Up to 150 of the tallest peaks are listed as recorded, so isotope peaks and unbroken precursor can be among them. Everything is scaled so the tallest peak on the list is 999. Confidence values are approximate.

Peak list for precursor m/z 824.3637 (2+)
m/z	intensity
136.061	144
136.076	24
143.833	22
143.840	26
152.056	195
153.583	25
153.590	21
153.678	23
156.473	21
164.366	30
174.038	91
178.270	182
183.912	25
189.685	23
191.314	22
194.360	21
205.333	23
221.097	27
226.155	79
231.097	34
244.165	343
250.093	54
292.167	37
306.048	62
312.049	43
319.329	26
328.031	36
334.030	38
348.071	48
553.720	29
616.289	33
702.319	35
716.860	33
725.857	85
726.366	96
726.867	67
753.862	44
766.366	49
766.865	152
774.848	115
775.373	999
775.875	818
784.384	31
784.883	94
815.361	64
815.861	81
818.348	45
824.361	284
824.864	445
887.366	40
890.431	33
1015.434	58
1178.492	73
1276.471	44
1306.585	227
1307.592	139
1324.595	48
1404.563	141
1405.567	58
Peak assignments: 136.076 [Imm-Y], 226.155 [y2-H2O], 231.097 [b2], 244.165 [y2], 292.167 [internal-YK], 616.289 [y9²⁺], 702.319 [b12-H3PO4²⁺], 775.373 [precursor-H3PO4²⁺], 775.875 [precursor-H3PO4²⁺+i], 815.361 [precursor-H2O²⁺], 815.861 [precursor-NH3²⁺], 818.348 [b7], 824.361 [precursor²⁺], 824.864 [precursor²⁺+i], 887.366 [b8-H3PO4], 1015.434 [b9-H3PO4], 1178.492 [b10-H3PO4], 1276.471 [b10], 1306.585 [b11-H3PO4], 1307.592 [b11-H3PO4+i], 1404.563 [b11], 1405.567 [b11+i]
Possible identities: {"TEADMRNS(ph)QYKPK": 0.98}
Monoisotopic mass: 1646.7124 Da; Explained intensity: 66%; Bonds covered: 5 of 12; Observed mass: 1646.713 Da; Residues the ladder does not order: T1-E2, A3-D4, M5-N7, S8-Y10, P12-K13

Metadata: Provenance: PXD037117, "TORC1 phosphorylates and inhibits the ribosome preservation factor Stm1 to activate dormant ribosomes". Species listed for the study: Saccharomyces cerevisiae and Homo sapiens. Sample details: extract: phosphopeptides (Fe(III)-IMAC enrichment). Spectrometer: Orbitrap Fusion Lumos.